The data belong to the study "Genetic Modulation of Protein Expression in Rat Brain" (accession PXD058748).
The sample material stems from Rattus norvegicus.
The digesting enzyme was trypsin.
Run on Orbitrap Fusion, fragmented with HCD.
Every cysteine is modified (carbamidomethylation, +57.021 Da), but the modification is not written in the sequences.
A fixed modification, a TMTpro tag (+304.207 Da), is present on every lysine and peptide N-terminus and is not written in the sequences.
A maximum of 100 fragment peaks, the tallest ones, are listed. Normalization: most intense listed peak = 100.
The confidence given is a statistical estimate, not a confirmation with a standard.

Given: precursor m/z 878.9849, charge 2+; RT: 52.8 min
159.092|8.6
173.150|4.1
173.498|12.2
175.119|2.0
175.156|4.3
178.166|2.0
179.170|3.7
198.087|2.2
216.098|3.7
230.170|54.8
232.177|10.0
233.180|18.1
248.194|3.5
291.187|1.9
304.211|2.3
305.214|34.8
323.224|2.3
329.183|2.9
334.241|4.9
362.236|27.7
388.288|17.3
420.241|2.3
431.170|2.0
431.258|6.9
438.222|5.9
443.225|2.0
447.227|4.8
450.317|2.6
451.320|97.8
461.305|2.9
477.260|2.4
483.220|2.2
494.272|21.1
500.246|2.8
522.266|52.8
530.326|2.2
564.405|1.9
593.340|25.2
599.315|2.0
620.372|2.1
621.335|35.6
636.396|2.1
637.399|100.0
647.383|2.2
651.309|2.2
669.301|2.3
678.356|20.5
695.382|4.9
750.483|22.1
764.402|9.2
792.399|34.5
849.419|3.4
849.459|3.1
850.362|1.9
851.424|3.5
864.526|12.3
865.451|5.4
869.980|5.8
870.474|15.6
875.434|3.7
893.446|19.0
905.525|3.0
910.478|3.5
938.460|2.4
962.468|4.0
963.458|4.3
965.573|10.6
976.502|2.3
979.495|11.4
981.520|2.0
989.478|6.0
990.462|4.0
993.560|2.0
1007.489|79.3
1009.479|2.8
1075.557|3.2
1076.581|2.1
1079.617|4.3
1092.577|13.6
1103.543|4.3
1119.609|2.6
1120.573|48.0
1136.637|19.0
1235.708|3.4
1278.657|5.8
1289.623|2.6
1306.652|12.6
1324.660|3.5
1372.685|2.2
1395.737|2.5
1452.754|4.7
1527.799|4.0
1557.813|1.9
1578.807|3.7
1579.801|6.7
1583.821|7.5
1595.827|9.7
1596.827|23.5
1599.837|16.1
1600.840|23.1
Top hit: GCVGNTNIWK, 99%
Modifications: only the fixed ones
Elemental formula: C65[13C]14H127N17[15N]4O21S
Precursor error: -2.0 ppm
Matched intensity: 70%
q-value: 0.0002
Source protein: Glutamate receptor ionotropic, NMDA 1 (Grin1, P35439)
Organism: Rattus norvegicus
Neutral mass: 1755.955 Da
Residues whose order the peaks leave open: none
Fragment assignments: y1 at 451.320; y2 at 637.399; y3 at 750.483; y4 at 864.526; y5 at 965.573; y6 at 1079.617; y7 at 1136.637; y8 at 1235.708; y9 at 1395.737; b1 at 362.236; b2 at 522.266; b3 at 621.335; b4 at 678.356; b5 at 792.399; b6 at 893.446; b7 at 1007.489; b8 at 1120.573; b9 at 1306.652; y2-NH3 at 620.372; y7-NH3 at 1119.609; b6-H2O at 875.434; b7-H2O at 989.478; b7-NH3 at 990.462; b8-NH3 at 1103.543; b9-NH3 at 1289.623; a1 at 334.241; a2 at 494.272; a3 at 593.340; a5 at 764.402; a6 at 865.451; a7 at 979.495; a8 at 1092.577; a9 at 1278.657; parent-H2O(2+) at 869.980; parent-NH3(2+) at 870.474; internal-NT-H2O at 198.087; internal-NT at 216.098; internal-TNI at 329.183; internal-CVGN at 431.170; internal-NTNI at 443.225; immonium W at 159.092; tag ion at 305.214